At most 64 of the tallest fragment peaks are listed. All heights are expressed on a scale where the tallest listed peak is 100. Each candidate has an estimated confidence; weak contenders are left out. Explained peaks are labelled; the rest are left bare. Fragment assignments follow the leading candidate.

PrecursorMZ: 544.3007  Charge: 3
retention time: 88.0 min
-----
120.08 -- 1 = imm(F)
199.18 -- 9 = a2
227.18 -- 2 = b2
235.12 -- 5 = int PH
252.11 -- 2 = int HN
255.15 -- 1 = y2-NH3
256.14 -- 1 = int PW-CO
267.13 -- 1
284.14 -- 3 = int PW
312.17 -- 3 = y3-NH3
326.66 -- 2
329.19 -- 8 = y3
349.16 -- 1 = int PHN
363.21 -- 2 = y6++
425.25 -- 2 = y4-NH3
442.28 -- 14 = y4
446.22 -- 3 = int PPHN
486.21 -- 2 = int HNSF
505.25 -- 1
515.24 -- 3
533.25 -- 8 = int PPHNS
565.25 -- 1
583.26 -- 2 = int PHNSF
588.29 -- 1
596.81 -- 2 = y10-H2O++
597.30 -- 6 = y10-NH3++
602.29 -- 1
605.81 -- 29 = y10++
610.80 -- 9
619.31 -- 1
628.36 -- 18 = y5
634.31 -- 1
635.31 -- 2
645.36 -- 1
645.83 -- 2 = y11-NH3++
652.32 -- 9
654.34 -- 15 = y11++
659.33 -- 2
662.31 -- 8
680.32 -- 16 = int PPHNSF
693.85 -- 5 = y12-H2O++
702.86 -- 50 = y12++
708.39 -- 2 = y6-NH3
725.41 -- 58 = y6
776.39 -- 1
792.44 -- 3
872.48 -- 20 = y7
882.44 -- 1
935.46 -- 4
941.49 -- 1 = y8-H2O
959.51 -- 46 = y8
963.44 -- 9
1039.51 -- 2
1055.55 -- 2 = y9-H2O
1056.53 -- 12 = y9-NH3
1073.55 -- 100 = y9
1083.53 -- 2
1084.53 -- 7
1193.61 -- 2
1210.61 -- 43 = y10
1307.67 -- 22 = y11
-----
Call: LLPPHNSFPWIGPR (0.99)
Elemental formula: C79H115N21O17
Mass error: +1.4 ppm
Matched intensity: 87%
Backbone bonds with an ion: 10 of 13
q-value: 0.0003
Protein's organism: Mus musculus
Observed mass: 1629.880 Da
Specificity: one end was not made by the enzyme
Residues the ladder does not order: G12-R14

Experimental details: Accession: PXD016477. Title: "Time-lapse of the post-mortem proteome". Sample organism: Mus musculus. Sample conditions: strain: CBB6F1; material: mandible (dentary); genotype: wild type; treatment: post-mortem at 21 °C; time: 24 h post-mortem. Peptides were generated by digestion with trypsin. Acquired on Q Exactive.